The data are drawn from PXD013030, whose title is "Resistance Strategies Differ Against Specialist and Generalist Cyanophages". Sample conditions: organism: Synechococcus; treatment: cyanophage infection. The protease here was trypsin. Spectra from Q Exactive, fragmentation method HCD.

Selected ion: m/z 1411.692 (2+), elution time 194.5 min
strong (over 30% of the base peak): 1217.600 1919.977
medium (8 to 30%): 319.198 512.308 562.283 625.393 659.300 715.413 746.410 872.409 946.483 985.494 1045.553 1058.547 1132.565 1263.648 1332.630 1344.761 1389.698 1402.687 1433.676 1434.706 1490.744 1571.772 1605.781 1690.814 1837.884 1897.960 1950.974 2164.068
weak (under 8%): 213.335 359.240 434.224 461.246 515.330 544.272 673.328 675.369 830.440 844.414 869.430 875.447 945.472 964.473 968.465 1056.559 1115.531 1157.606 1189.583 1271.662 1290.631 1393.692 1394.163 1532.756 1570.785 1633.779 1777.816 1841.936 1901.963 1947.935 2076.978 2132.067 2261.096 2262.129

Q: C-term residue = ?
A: K, that is, lysine.

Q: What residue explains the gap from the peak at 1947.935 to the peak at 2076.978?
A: With a residue mass of 129.043, glutamate (E) matches the gap of 129.043.

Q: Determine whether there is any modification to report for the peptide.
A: Yes, it carries deamidation on N15.

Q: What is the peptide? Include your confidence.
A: KQTGEDNVLFGTVTN(+0.98)GDVAEAIQDATK, 99%

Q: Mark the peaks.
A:
319.198	y3+
434.224	y4+
544.272	b5+
562.283	y5+
659.300	b6+
675.369	y6+
746.410	y7+
844.414	a8+
872.409	b8+
875.447	y8+
946.483	y9+
968.465	b9-NH3+
985.494	b9+
1045.553	y10+
1115.531	b10-NH3+
1132.565	b10+
1189.583	b11+
1217.600	y12+
1290.631	b12+
1332.630	y13+
1389.698	b13+
1402.687	precursor-H2O++
1433.676	y14+
1490.744	b14+
1532.756	y15+
1605.781	b15+
1633.779	y16+
1690.814	y17+
1777.816	b17+
1837.884	y18+
1947.935	b19+
1950.974	y19+
2076.978	b20+
2164.068	y21+
2261.096	b22+

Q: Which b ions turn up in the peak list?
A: b5, b6, b8, b9, b10, b11, b12, b13, b14, b15, b17, b19, b20 and b22.

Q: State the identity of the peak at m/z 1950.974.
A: m/z 1950.974 represents y19+, namely the last 19 residues (LFGTVTNGDVAEAIQDATK), charge 1+.

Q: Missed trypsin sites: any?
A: 1: after K1.